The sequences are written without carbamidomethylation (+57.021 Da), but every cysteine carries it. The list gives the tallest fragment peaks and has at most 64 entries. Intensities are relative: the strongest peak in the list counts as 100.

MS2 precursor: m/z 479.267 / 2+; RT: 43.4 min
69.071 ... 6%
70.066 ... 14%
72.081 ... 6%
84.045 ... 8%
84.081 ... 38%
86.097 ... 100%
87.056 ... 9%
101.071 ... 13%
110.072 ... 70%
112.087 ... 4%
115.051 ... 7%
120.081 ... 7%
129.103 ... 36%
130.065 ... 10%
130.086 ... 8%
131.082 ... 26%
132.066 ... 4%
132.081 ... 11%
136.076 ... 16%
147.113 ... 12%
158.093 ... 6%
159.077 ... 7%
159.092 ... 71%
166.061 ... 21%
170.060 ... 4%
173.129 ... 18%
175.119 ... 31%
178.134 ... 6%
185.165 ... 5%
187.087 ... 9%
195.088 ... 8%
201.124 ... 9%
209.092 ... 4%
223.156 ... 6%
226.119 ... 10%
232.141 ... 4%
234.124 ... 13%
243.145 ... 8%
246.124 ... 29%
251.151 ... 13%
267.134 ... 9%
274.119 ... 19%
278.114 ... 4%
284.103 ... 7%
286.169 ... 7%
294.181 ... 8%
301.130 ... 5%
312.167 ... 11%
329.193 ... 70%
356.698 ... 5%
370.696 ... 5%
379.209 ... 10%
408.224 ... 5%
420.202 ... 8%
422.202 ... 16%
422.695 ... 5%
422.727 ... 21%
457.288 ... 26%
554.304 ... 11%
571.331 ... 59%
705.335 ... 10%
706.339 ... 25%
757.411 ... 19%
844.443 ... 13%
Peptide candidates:
1. ISWNKPGR	confident
Molecular formula: C43H68N14O11
Monoisotopic mass: 956.5192 Da
Explained intensity: 58%
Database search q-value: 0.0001
Observed mass: 956.519 Da
Order taken from the database: none
Annotated peaks: {"70.07": "immonium P", "84.08": "immonium K-NH3", "86.10": "immonium L/I", "87.06": "immonium N", "112.09": "immonium R-NH3", "158.09": "y1-NH3", "159.09": "immonium W", "173.13": "a2", "175.12": "y1", "201.12": "b2", "232.14": "y2", "243.15": "internal-NK", "246.12": "internal-SW-CO", "274.12": "internal-SW", "286.17": "y5^2", "301.13": "internal-WN", "312.17": "y3-NH3", "329.19": "y3", "370.70": "y6-NH3^2", "379.21": "y6^2", "422.73": "y7^2", "457.29": "y4", "554.30": "y5-NH3", "571.33": "y5", "757.41": "y6", "844.44": "y7"}

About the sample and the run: Derived from Staphylococcus aureus. The study asks how a phage-resistant clinical Staphylococcus aureus strain of sequence type 239 responds to infection with a Herelleviridae phage. Exponential cultures were either infected with phage vB_SauM-515A1 at MOI 10 or left uninfected for 30 min, in three biological replicates, and analysed by proteomics alongside transcriptomics. Cells were lysed with lysostaphin and deoxycholate, reduced with TCEP, alkylated with chloroacetamide, precipitated with chloroform-methanol, digested with trypsin and desalted on C18. Analysis was by nanoLC reversed-phase C18 on a Q Exactive HF-X with nano-ESI. Sample details: strain: SA191REV (sequence type 239); material: cells; medium: LB. The enzyme used for digestion was trypsin.